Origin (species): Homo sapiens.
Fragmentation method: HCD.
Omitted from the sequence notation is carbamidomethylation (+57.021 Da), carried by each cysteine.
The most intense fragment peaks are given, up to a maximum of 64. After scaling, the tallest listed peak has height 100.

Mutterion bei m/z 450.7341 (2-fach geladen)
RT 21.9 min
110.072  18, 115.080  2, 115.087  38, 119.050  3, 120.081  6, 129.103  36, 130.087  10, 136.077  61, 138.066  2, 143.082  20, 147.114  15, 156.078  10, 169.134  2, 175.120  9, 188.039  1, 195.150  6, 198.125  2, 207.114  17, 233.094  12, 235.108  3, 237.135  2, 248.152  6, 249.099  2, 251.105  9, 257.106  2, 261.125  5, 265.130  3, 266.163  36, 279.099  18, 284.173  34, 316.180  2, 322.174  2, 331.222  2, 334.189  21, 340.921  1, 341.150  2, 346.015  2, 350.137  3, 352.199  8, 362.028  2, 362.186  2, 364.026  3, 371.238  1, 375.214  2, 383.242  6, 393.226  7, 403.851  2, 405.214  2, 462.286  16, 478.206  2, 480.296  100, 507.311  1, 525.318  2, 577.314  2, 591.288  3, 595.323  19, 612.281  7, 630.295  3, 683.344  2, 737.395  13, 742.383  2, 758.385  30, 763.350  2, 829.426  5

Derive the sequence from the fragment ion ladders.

Precursor m/z 450.7341 at 2+ works out to 899.454 Da neutral mass.

From the C-terminus, the y series, with water plus one proton (19.018) as its origin:
y1 147.114: +128.096 = K
y2 284.173: +137.059 = H
y3 383.242: +99.069 = V
y4 480.296: +97.054 = P
y5 595.323: +115.027 = D
y6 758.385: +163.062 = Y
y7 829.426: +71.041 = A
Last y ion to MH+: 71.03 = A

Record: peptide AAYDPVHK, matched; mass 899.450 Da, calculated.

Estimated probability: 0.99
Identified fragments: [(480.30, "y4+"), (136.08, "imm. Y"), (115.09, "a2+"), (129.10, "y1-H2O+"), (266.16, "y2-H2O+"), (284.17, "y2+"), (758.39, "y6+"), (334.19, "int. PVH"), (143.08, "b2+"), (595.32, "y5+"), (279.10, "int. YD"), (110.07, "imm. H"), (207.11, "int. AY-CO"), (462.29, "y4-H2O+"), (147.11, "y1+"), (130.09, "y1-NH3+"), (251.11, "int. YD-CO"), (383.24, "y3+"), (829.43, "y7+"), (235.11, "int. AY"), (350.14, "int. AYD"), (237.14, "int. VH"), (577.31, "y5-H2O+")]